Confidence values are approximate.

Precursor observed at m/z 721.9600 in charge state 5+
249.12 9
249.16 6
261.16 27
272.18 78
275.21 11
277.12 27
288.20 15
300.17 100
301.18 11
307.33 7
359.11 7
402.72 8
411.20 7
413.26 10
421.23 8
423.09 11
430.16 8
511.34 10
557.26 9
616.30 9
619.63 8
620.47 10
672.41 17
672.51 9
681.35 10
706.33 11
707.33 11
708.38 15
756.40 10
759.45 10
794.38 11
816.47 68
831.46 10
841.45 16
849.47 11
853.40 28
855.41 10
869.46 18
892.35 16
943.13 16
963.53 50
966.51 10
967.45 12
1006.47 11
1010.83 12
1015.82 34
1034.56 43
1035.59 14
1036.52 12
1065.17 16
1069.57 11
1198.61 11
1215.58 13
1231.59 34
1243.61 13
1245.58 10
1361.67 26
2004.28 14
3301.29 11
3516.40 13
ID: LWLFGYDEQRQPLTVEHMYEDISQDHVKK with an M+1 precursor
Confidence: 85%
Elemental formula: C163H242N42O49S; Cleavages seen: 10 of 28; Protein match: Ubiquitin-like-conjugating enzyme ATG3 (ATG3, Q9NT62); Location: 215-243; Taxon: Homo sapiens; Precursor neutral mass: 3604.764 Da (M+1 peak)
Peak labels:
ion	m/z
a2	272.18
y2	275.21
b2	300.17
b3	413.26
y7^2	421.23
y4	511.34
y11^2	681.35
y7	841.45
b8-H2O	1006.47
y25^3	1015.82
y17^2	1036.52
y9	1069.57
y10	1198.61
y11	1361.67

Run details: organism=Homo sapiens. Experimental condition: material: colon mucosa biopsy (sigmoid); clinical group: ulcerative colitis (non-inflamed tissue); method: nanoLC C18, Q Exactive Plus, positive DDA, label-free. The protease used was trypsin. Peptide fragmentation: HCD.